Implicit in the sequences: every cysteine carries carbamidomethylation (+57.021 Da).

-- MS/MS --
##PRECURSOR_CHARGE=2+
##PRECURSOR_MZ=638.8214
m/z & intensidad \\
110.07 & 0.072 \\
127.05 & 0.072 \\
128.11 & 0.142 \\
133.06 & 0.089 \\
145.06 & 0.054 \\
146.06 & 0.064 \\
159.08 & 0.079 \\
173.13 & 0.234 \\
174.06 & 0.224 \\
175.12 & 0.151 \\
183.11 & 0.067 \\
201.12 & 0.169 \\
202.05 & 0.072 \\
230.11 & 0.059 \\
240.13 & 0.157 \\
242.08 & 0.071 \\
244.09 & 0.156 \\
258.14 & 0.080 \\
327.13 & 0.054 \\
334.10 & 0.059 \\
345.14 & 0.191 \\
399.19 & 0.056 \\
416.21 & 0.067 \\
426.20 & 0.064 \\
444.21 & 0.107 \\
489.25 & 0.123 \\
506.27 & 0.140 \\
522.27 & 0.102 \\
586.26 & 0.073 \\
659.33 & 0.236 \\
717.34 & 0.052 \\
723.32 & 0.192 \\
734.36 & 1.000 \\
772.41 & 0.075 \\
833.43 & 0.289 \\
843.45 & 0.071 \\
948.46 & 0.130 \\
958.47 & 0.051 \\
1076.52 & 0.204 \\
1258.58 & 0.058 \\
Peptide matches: {"VTGADVPMPYAR": 0.99}
Chemical formula: C56H89N15O17S
Error: +0.1 ppm
Backbone bonds with an ion: 7 of 11
Order taken from the database: V1-T2, P7-M8, P9-A11
Assignments: 175.12 = y1; 506.27 = y4; 734.36 = y6; 833.43 = y7; 948.46 = y8; 1076.52 = y10; 201.12 = b2; 258.14 = b3; 444.21 = b5; 489.25 = y4-NH3; 717.34 = y6-NH3; 183.11 = b2-H2O; 240.13 = b3-H2O; 426.20 = b5-H2O; 173.13 = a2; 416.21 = a5; 159.08 = TG internal; 230.11 = TGA internal; 244.09 = GAD internal; 345.14 = TGAD internal

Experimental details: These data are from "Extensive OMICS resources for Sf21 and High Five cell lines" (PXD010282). Species listed for the study: Spodoptera frugiperda and Trichoplusia ni. Conditions of this sample: strain: Sf21; material: cells; extract: tryptic peptides, high pH reversed-phase prefractionated; method: MaxQuant Andromeda peak list, HCD FTMS. Peptides were produced with trypsin as the protease. Multiply charged fragments may be listed at their singly charged m/z, since the data were charge-deconvoluted.